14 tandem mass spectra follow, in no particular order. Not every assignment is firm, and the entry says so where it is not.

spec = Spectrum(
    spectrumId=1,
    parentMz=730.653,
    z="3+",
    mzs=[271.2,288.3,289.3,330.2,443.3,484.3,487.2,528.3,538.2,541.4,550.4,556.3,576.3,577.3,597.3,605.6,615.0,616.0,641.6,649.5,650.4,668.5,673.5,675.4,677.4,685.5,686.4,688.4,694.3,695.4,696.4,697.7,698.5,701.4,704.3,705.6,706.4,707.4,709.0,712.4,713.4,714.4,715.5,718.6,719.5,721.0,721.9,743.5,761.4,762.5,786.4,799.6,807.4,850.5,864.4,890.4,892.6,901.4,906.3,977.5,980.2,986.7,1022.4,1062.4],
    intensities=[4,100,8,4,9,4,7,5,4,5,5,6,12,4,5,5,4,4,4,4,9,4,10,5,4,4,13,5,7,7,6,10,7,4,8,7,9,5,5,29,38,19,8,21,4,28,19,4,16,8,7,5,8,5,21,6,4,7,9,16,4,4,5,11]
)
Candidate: FKEMNENSFGDEGQTEQAK picked at isotope +1
ID confidence: very strong
Other contenders: -
PTMs: none
Bond coverage: 5 of 18
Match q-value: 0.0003
Fragment ions: 576.3 [y5], 577.3 [y5 M+1], 650.4 [b11^2 or b5], 686.4 [y6-18], 704.3 [y6], 761.4 [y7], 762.5 [y7 M+1], 807.4 [b14^2], 890.4 [y8], 977.5 [b17-18^2], 1062.4 [y10]

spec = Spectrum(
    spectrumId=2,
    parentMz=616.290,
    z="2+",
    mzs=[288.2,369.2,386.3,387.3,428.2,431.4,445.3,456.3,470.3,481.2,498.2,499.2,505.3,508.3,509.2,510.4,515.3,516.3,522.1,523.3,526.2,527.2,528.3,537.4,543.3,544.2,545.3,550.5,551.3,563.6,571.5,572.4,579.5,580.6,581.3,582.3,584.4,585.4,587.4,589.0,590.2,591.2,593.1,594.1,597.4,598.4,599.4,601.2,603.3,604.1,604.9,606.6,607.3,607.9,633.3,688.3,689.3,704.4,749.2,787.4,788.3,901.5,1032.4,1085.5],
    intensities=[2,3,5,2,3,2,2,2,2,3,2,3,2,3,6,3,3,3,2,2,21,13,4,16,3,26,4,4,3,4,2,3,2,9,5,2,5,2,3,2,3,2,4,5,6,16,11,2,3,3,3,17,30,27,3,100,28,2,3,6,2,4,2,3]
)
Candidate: ASN[+0.9840]GNVPC[+57.0215]NAVK
ID confidence: strong
Other contenders: -
PTMs: deamidation on N3 and carbamidomethylation on C8
Bond coverage: 7 of 11
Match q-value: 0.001
Fragment ions: 428.2 [b5-17], 431.4 [y4], 526.2 [b6-18], 537.4 [y10^2], 544.2 [b6], 545.3 [b6 M+1], 580.6 [y11^2], 607.3 [precursor-18^2], 688.3 [y6], 689.3 [y6 M+1], 787.4 [y7], 788.3 [y7 M+1], 901.5 [y8], 1085.5 [b11]

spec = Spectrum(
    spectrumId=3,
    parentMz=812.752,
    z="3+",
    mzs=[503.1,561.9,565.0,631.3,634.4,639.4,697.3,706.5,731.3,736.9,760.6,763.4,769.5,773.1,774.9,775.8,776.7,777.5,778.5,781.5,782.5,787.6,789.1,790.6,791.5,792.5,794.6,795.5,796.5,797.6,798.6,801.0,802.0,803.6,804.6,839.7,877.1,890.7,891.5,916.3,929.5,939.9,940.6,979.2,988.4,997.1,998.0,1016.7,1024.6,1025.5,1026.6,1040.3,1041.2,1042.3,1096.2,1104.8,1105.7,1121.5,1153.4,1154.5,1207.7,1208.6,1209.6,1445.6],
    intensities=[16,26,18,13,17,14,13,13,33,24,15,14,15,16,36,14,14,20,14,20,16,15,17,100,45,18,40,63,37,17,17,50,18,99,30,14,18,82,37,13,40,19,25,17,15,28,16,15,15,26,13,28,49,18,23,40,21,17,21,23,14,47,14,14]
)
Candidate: INQSNVTVNSLHPGVVHSEFTR picked at isotope +1
ID confidence: strong
Other contenders: INQSN[+0.9840]VTVNSLHPGVVHSEFTR (very weak)
A deamidated peptide is hard to tell from a heavier isotope of the unmodified one.
PTMs: none
Bond coverage: 9 of 21
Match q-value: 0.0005
Fragment ions (best match): 565.0 [y10^2], 639.4 [y5], 731.3 [b14^2], 736.9 [y20^3], 774.9 [y21^3], 790.6 [y14^2], 890.7 [y16^2], 939.9 [y17^2], 997.1 [y18^2], 1104.8 [y20^2]

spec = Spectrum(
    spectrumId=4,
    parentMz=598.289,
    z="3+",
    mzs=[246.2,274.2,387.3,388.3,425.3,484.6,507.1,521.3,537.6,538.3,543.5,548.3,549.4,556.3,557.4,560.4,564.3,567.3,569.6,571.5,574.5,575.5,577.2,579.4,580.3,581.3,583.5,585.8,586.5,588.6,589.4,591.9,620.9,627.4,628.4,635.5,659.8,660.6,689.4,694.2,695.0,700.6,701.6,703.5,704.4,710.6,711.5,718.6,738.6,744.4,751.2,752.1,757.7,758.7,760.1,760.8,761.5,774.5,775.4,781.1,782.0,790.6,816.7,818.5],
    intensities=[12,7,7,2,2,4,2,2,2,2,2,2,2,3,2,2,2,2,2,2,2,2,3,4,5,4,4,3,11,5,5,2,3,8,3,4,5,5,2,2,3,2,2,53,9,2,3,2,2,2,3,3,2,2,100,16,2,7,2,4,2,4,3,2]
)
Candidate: C[+57.0215]LISDEFSNVAMHLR picked at isotope +1
ID confidence: very strong
Other contenders: -
PTMs: carbamidomethylation on C1
Bond coverage: 5 of 14
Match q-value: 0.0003
Fragment ions: 246.2 [a2], 274.2 [b2], 387.3 [b3], 388.3 [b3 M+1], 425.3 [y3], 556.3 [y4], 627.4 [y5], 628.4 [y5 M+1], 703.5 [y12^2], 760.1 [y13^2]

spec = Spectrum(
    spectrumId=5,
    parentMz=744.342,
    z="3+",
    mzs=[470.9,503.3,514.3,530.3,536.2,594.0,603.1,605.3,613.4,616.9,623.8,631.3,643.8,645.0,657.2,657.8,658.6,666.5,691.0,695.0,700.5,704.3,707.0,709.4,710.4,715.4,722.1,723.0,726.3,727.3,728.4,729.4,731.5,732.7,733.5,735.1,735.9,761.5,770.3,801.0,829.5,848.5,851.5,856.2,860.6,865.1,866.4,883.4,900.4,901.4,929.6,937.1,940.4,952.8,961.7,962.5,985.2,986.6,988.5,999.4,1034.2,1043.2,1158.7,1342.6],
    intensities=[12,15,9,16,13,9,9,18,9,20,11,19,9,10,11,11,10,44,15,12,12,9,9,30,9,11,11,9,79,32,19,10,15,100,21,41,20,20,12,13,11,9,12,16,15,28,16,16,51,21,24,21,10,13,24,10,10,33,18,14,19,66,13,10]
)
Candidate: IRNEQSQSC[+57.0215]EVC[+71.0371]PVGYYK
ID confidence: moderate
Other contenders: -
Fragment ions: 530.3 [y4], 616.9 [b10^2], 645.0 [y10^2], 666.5 [b11^2], 726.3 [y6], 727.3 [y6 M+1], 883.4 [y7-17], 900.4 [y7], 901.4 [y7 M+1], 961.7 [b16^2], 999.4 [y8], 1043.2 [b17^2]

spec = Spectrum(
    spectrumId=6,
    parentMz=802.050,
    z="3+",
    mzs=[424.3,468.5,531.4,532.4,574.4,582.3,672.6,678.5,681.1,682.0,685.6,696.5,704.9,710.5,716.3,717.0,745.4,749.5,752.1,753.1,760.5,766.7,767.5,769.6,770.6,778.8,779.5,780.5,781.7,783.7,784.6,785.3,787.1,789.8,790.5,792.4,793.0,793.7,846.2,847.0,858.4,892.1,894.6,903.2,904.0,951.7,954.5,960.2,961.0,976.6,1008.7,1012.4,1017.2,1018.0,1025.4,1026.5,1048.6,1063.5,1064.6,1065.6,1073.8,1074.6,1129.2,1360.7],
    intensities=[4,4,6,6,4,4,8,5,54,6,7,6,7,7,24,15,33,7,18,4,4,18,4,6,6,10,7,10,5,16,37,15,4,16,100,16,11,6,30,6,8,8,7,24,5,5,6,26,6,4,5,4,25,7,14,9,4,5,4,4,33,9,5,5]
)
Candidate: QELNNNTSAAPSLSSENDVERK picked at isotope +1
ID confidence: very strong
Other contenders: -
PTMs: none
Bond coverage: 11 of 21
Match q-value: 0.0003
Fragment ions: 531.4 [y4], 532.4 [y9^2], 582.3 [b5-17], 681.1 [y12^2], 716.3 [y13^2 or y20^3], 752.1 [y14^2], 760.5 [y6], 846.2 [y16^2], 903.2 [y17^2], 954.5 [b9-18], 960.2 [y18^2], 976.6 [y8], 1017.2 [y19^2], 1025.4 [b10-18], 1063.5 [y9], 1064.6 [y9 M+1], 1073.8 [y20^2], 1360.7 [y12]

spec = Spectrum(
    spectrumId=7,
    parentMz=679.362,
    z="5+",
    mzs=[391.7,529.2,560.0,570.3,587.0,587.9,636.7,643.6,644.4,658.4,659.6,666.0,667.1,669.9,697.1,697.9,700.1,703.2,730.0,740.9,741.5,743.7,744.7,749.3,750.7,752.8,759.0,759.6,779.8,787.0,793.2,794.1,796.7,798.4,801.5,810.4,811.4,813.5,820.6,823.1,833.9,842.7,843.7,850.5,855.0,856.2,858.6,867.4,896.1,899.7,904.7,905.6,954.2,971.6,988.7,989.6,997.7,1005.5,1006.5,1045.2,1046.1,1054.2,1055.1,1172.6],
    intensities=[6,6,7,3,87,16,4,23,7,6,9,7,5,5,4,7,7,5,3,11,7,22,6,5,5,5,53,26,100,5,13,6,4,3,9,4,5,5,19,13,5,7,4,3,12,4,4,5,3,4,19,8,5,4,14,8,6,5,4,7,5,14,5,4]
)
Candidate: NYDELEKLIPQHDIVVSLLPYVFHPDVAK picked at isotope +1
ID confidence: moderate
Other contenders: N[+0.9840]YDELEKLIPQHDIVVSLLPYVFHPDVAK (very weak)
Fragment ions (best match): 587.0 [y10^2], 643.6 [y11^2], 740.9 [b12^2 or b19^3], 743.7 [y13^2], 759.0 [y20^3], 793.2 [y14^2], 813.5 [y7], 855.0 [b14^2], 904.7 [b15^2], 954.2 [b16^2], 988.7 [b17-18^2], 997.7 [b17^2], 1005.5 [b8], 1006.5 [b8 M+1], 1054.2 [b18^2], 1172.6 [y10]

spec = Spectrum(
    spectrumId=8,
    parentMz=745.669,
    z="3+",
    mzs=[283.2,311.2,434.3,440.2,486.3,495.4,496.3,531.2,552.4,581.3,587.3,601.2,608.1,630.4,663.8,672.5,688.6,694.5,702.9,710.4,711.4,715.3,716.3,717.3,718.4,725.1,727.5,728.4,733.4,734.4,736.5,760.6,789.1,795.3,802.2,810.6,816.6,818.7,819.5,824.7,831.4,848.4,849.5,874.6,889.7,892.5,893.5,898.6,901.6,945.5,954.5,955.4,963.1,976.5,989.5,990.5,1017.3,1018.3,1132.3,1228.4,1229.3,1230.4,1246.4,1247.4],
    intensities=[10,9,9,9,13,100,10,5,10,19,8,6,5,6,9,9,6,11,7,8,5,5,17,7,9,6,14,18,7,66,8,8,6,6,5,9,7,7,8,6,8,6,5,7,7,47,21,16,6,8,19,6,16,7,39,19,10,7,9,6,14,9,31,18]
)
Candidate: YFEFEN[+0.9840]GEDNPPTLFTWK
ID confidence: very strong
Other contenders: -
PTMs: deamidation on N6
Bond coverage: 12 of 17
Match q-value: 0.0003
Fragment ions: 283.2 [a2], 311.2 [b2], 434.3 [y3], 440.2 [b3], 495.4 [y8^2], 552.4 [y9^2], 581.3 [y4], 587.3 [b4], 672.5 [b11^2], 694.5 [y5 or y12-17^2], 702.9 [y12^2], 716.3 [b5], 717.3 [b5 M+1], 760.6 [y13^2], 795.3 [y6], 831.4 [b6], 892.5 [y7], 893.5 [y7 M+1], 898.6 [y15^2], 901.6 [b15^2], 963.1 [y16^2], 989.5 [y8], 990.5 [y8 M+1], 1017.3 [b8], 1018.3 [b8 M+1], 1132.3 [b9], 1228.4 [b10-18], 1229.3 [b10-17], 1230.4 [b10-17 M+1], 1246.4 [b10], 1247.4 [b10 M+1]

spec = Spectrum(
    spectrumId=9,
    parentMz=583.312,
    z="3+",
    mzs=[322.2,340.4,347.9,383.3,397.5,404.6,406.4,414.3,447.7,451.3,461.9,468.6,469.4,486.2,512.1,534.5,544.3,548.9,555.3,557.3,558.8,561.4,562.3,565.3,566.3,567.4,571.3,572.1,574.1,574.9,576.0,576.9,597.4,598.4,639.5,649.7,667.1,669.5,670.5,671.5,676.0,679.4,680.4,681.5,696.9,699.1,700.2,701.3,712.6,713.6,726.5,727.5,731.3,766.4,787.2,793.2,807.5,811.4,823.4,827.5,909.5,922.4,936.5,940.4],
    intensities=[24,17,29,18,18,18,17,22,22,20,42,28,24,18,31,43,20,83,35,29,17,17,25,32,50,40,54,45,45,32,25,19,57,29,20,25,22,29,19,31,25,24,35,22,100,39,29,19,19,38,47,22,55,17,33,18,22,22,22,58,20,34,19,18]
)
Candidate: RVVIEPLEMTQEFR picked at isotope +1
ID confidence: very strong
Other contenders: -
PTMs: none
Bond coverage: 9 of 13
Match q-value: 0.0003
Fragment ions: 322.2 [y2], 347.9 [b6^2], 404.6 [b7^2], 406.4 [y6^2], 451.3 [y3], 534.5 [b9^2], 562.3 [y4-17], 597.4 [b5], 598.4 [b5 M+1], 680.4 [y5], 696.9 [y11^2], 713.6 [b12^2], 787.2 [b13^2], 807.5 [b7], 811.4 [y6], 936.5 [b8], 940.4 [y7]

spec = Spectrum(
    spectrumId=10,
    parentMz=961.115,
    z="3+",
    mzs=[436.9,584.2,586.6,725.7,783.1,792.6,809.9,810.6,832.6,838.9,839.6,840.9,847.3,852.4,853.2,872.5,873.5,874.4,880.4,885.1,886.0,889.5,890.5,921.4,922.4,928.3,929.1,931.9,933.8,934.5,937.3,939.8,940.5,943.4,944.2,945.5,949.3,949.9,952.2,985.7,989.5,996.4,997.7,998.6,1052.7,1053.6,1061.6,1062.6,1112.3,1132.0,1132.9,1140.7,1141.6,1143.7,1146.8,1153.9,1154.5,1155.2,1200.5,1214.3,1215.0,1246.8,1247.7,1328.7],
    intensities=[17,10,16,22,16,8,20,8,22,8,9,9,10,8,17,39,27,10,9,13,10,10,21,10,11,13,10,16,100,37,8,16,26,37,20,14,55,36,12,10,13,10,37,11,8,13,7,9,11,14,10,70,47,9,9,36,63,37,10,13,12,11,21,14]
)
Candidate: QPVEM[+15.9949]GTQNTDVDYDWIPKETLER picked at isotope +1
ID confidence: weak
Other contenders: QPVEM[+15.9949]GTQN[+0.9840]TDVDYDWIPKETLER (very weak); Q[+0.9840]PVEM[+15.9949]GTQNTDVDYDWIPKETLER (very weak); QPVEM[+15.9949]GTQ[+0.9840]NTDVDYDWIPKETLER (very weak)
Fragment ions (best match): 436.9 [y7^2], 584.2 [b5-17], 586.6 [y9^2], 783.1 [y12^2], 809.9 [y20^3], 832.6 [y13^2], 872.5 [y7], 873.5 [y7 M+1], 940.5 [y15^2], 985.7 [y8], 997.7 [y16^2], 1053.6 [b18^2], 1061.6 [y17^2], 1112.3 [y18^2], 1140.7 [y19^2], 1200.5 [b11-17], 1214.3 [y20^2]

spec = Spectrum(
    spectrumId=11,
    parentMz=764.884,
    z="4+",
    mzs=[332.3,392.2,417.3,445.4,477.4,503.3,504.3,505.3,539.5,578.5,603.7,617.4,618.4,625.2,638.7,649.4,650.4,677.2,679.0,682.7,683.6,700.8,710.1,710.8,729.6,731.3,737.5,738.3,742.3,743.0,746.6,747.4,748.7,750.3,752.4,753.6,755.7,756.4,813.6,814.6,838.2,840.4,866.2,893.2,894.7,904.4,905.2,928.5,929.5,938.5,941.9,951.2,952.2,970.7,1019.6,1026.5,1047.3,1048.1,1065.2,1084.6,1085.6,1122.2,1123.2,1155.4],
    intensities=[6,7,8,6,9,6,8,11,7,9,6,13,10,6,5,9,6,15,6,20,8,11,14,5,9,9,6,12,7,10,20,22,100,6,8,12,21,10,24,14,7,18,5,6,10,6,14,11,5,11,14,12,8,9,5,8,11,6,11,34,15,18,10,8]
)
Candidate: GWDKN[+0.9840]QAQNIILHEHEDVDPVTGLAQK
ID confidence: very weak
Other contenders: GWDKNQAQNIILHEHEDVDPVTGLAQK picked at isotope +1 (very weak); GWDKNQAQNIILHEHEDVDPVTGLAQ[+0.9840]K (very weak); GWDKNQAQN[+0.9840]IILHEHEDVDPVTGLAQK (very weak)
A deamidated peptide is hard to tell from a heavier isotope of the unmodified one.
Fragment ions (best match): 617.4 [y6], 748.7 [b19^3], 813.6 [y8], 814.6 [y8 M+1], 838.2 [y15^2], 894.7 [y16^2], 928.5 [y9], 951.2 [y17^2], 1026.5 [b9-17]

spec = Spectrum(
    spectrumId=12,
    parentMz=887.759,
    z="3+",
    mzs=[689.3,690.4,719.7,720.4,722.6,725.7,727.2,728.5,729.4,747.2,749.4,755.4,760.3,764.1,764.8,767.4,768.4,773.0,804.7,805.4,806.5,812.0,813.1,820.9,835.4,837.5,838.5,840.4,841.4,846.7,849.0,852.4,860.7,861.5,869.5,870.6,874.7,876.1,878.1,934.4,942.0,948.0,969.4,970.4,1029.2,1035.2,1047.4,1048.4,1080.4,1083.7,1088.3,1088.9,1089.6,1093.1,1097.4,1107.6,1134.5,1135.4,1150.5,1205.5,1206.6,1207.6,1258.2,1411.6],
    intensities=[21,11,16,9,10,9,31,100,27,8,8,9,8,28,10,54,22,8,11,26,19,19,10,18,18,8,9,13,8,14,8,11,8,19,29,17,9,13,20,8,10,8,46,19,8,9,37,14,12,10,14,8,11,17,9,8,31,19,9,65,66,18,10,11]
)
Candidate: FTLDWDKEVAPNFQSDPESAVHK picked at isotope +1
ID confidence: strong
Other contenders: FTLDWDKEVAPN[+0.9840]FQSDPESAVHK (very weak)
A deamidated peptide is hard to tell from a heavier isotope of the unmodified one.
PTMs: none
Bond coverage: 8 of 22
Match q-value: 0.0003
Fragment ions (best match): 728.5 [y13^2], 760.3 [b6-18], 764.1 [y14^2], 767.4 [y7], 768.4 [y7 M+1], 837.5 [b14-18^2], 878.1 [y16^2], 942.0 [y17^2], 969.4 [y9], 970.4 [y9 M+1], 1080.4 [y10-17], 1097.4 [y10], 1134.5 [b9], 1135.4 [b9 M+1], 1205.5 [b10], 1206.6 [y21^2]

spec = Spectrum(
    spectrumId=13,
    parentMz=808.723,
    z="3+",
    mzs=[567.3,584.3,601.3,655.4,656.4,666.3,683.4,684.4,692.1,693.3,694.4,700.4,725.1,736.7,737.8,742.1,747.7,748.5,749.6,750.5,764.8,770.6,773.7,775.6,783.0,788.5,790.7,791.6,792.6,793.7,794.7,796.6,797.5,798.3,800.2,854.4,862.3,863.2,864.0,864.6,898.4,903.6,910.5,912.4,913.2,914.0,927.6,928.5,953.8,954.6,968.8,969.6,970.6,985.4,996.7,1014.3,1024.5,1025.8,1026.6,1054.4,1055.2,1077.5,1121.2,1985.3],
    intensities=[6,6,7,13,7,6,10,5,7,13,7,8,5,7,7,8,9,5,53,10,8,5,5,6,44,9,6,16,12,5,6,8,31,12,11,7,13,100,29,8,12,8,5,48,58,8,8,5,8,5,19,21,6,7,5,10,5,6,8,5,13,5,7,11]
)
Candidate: DSNGNLVNINN[+0.9840]ADIQADPFVHR
ID confidence: very weak
Other contenders: DSNGNLVNIN[+0.9840]NADIQADPFVHR (very weak); DSNGNLVN[+0.9840]INNADIQADPFVHR (very weak)
The fragments leave the site open.
Fragment ions (best match): 584.3 [b6-17], 601.3 [b6], 655.4 [y5], 656.4 [y5 M+1], 683.4 [b7-17 or y12-18^2], 700.4 [b7], 749.6 [y13^2], 863.2 [y15^2], 903.6 [y16-18^2], 910.5 [b9-17], 912.4 [y16^2], 927.6 [b9], 928.5 [b9 M+1], 968.8 [y17^2], 969.6 [y8], 970.6 [y8 M+1], 1024.5 [b10-17], 1054.4 [y19^2]

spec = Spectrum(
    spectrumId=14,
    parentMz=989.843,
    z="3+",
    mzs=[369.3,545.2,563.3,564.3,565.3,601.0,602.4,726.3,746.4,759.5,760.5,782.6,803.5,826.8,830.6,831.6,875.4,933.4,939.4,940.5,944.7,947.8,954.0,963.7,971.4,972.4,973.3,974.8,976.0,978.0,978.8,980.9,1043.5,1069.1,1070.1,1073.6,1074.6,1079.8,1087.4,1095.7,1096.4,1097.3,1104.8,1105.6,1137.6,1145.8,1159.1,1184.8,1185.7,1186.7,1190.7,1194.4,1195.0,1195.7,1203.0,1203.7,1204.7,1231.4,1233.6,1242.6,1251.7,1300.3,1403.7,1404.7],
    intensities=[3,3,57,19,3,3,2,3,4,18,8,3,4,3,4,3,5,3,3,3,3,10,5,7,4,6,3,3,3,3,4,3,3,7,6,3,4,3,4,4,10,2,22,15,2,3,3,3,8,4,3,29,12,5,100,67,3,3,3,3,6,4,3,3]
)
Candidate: STVIN[+0.9840]HPPPVNFFISNEENAPVPPPPR
ID confidence: very weak
Other contenders: STVINHPPPVNFFISNEENAPVPPPPR picked at isotope +1 (very weak); STVINHPPPVNFFISNEEN[+0.9840]APVPPPPR (very weak); STVINHPPPVN[+0.9840]FFISNEENAPVPPPPR (very weak)
Fragment ions (best match): 369.3 [y3], 563.3 [y5], 564.3 [y5 M+1], 759.5 [y7], 760.5 [y7 M+1], 830.6 [y8], 947.8 [b17^2], 1043.5 [b10], 1073.6 [y10], 1096.4 [b20-18^2], 1104.8 [b20^2], 1194.4 [b22-18^2], 1195.0 [b22-17^2], 1203.0 [b22^2 or y11], 1251.7 [b23^2], 1300.3 [b24^2], 1403.7 [y13], 1404.7 [y13 M+1]

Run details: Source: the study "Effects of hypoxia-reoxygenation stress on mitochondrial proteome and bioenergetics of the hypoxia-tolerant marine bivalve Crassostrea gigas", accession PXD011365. Sample from Magallana gigas. The proteins had been digested by trypsin. Expect fragment mass errors of up to 0.5 m/z.